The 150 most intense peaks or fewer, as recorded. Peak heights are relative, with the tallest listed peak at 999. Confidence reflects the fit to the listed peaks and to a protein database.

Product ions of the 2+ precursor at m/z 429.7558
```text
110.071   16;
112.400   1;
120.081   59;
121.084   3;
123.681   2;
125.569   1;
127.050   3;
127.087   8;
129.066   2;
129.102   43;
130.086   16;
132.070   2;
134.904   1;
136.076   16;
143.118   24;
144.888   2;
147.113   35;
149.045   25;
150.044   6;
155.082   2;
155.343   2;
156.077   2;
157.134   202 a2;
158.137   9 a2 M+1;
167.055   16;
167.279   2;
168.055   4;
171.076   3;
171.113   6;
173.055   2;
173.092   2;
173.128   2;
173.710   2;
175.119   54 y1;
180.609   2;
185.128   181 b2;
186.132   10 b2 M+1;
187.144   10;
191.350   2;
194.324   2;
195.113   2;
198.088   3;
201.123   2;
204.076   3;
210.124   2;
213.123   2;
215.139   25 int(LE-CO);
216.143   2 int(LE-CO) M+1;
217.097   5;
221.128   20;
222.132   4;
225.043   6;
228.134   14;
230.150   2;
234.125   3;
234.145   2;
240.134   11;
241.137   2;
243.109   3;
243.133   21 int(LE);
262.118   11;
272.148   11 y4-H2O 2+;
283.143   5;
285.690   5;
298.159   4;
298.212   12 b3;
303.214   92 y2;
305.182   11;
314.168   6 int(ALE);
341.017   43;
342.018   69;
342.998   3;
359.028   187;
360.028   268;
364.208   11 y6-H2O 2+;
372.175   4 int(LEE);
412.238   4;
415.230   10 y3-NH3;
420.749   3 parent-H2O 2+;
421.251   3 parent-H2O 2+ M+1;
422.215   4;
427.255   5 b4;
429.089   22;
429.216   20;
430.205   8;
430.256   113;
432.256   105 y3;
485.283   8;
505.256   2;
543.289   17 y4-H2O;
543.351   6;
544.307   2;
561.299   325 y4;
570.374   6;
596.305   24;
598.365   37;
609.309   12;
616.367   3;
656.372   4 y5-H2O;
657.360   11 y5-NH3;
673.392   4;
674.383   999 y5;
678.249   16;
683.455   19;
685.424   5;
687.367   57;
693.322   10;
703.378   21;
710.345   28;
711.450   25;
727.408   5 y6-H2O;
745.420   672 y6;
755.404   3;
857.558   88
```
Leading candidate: LALEEKR
Confidence: very high, 99%
Other possibilities: none in contention
Molecular formula: C37H67N11O12; From protein: Myosin-9 (Myh9, Q8VDD5); Position in protein: 1719-1725; Species: Mus musculus; Neutral mass: 857.497 Da; Specificity: one end was not made by the enzyme; Order taken from the database: none

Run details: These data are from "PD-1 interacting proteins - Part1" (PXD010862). The biological source of the sample is Mus musculus. The peptides result from digestion with trypsin. The instrument in this experiment was Orbitrap Fusion Lumos. Where isotope peaks gave a fragment's charge, it was converted to its singly charged m/z.